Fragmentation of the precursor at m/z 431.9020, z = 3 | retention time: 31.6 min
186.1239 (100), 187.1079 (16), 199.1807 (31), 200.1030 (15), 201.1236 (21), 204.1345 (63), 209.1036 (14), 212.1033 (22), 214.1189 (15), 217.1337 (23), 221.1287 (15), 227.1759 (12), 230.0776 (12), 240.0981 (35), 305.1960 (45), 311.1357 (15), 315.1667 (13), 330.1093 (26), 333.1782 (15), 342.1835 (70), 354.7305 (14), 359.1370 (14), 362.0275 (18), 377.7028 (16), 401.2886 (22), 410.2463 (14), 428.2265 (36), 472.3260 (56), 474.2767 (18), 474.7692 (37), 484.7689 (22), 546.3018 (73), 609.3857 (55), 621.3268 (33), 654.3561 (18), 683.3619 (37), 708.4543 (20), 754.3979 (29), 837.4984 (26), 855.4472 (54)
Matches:
1. EQAQEVHALIR	99%
Elemental formula: C55H92N18O18 | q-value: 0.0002 | Source protein: Triosephosphate isomerase (tpiA, Q8KCH7) | Protein positions: 175-185 | Taxon: Chlorobaculum tepidum | Residues whose order the peaks leave open: E1-Q4, L9-R11
Interpreted peaks: 401.2886 is y3; 472.3260 is y4; 609.3857 is y5; 305.1960 is y5^2; 708.4543 is y6; 354.7305 is y6^2; 837.4984 is y7; 410.2463 is y7-H2O^2; 474.2767 is y8-H2O^2; 474.7692 is y8-NH3^2; 240.0981 is b2-H2O; 311.1357 is b3-H2O
Another precursor seems to contribute: NVIITAHGNSLR/3 at m/z 432.25, with 214.1189 is b2; 546.3018 is y5; 683.3619 is y6; 754.3979 is y7; 855.4472 is y8

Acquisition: The sample under study is from Chlorobaculum tepidum TLS. Digest: trypsin. Note that fragmentation was by HCD.